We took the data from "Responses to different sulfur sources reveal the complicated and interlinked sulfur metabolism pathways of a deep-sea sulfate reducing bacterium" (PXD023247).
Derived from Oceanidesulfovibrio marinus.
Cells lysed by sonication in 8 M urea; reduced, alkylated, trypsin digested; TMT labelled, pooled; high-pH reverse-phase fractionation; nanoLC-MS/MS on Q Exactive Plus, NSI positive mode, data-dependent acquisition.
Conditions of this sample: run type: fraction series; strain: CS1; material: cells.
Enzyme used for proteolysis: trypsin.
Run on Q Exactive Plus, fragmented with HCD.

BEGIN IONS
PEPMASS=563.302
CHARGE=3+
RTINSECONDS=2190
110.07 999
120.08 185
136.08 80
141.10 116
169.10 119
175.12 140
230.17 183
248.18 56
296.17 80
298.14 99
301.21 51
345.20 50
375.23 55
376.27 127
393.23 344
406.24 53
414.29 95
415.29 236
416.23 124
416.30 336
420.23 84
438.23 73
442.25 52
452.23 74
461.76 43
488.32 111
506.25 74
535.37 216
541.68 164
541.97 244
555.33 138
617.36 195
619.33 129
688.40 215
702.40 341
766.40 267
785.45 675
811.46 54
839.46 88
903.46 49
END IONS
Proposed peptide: (+229.16)-M(+15.99)EIFHPAEILSR
ID confidence: 90%
Chemical formula: C73[13C]4H123N18[15N]O21S
Matched intensity: 72%
Backbone bonds with an ion: 9 of 11
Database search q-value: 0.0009
Neutral mass: 1686.884 Da
Peak assignments: y1 at 175.12; y3 at 375.23; y4 at 488.32; y5 at 617.36; y6 at 688.40; y7 at 785.45; y7^2+ at 393.23; y8^2+ at 461.76; b2 at 506.25; b3 at 619.33; b4 at 766.40; b5 at 903.46; b5^2+ at 452.23; b2-CH4SO at 442.25; b3-CH4SO at 555.33; b4-CH4SO at 702.40; b5-CH4SO at 839.46; parent-CH4SO^3+ at 541.97; internal-PA-CO at 141.10; internal-PA at 169.10; internal-PAE at 298.14; imm(H) at 110.07; imm(F) at 120.08; tag ion at 230.17